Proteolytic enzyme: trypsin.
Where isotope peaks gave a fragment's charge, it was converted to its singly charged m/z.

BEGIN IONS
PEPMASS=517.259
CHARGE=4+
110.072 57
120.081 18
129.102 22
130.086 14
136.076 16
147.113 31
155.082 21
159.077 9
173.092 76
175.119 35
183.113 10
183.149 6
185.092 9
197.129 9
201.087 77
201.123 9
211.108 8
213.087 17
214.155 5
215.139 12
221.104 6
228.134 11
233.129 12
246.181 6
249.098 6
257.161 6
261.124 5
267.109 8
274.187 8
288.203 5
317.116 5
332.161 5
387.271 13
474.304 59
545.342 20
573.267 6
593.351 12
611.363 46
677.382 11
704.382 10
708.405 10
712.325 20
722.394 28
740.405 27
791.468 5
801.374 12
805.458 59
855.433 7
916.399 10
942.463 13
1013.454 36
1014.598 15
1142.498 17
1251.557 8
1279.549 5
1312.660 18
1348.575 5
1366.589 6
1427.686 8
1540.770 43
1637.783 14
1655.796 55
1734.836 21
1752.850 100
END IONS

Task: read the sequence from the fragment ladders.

The uncharged mass of the precursor at m/z 517.259 (4+) is 2065.007 Da.

y series read C-terminus first; origin at water plus a proton (19.018):
y1 175.119: +156.101 = R
y2 274.187: +99.068 = V
y3 387.271: +113.084 = L/I
y4 474.304: +87.033 = S
y5 611.363: +137.059 = H
y6 740.405: +129.042 = E
y7 855.433: +115.028 = D
y8 942.463: +87.030 = S
y? 1312.660: +370.197 = residues not identified by this step
y? 1427.686: +115.026 = D
y? 1540.770: +113.084 = L/I
y? 1655.796: +115.026 = D
y? 1752.850: +97.054 = P
MH+ exceeds the last y ion by 313.16, corresponding to residues not identified by this step

Combined: [313.16]PDLD[370.197]SDEHSLVR. These steps give only the mass of each gap. L = Leu or Ile.

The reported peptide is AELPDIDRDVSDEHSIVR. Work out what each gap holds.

Gap 313.16 -> AEL (313.164)
Gap 370.197 -> RDV (370.196)
Total: 2065.008 Da calculated, 2065.007 Da from the precursor.

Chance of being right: 99%
Marked peaks:
ion	m/z
H immonium	110.072
a2	173.092
y1	175.119
internal SI-H2O	183.113
internal PD-CO	185.092
b2	201.087
internal SI	201.123
internal PD	213.087
internal EH-H2O	249.098
y2-NH3	257.161
internal EH	267.109
y2	274.187
y3	387.271
y4	474.304
y5-H2O	593.351
y5	611.363
internal PDIDRD	712.325
y6-H2O	722.394
y6	740.405
y7	855.433
y8	942.463
y11	1312.660
y12	1427.686
y13	1540.770
y14-H2O	1637.783
y14	1655.796
y15-H2O	1734.836
y15	1752.850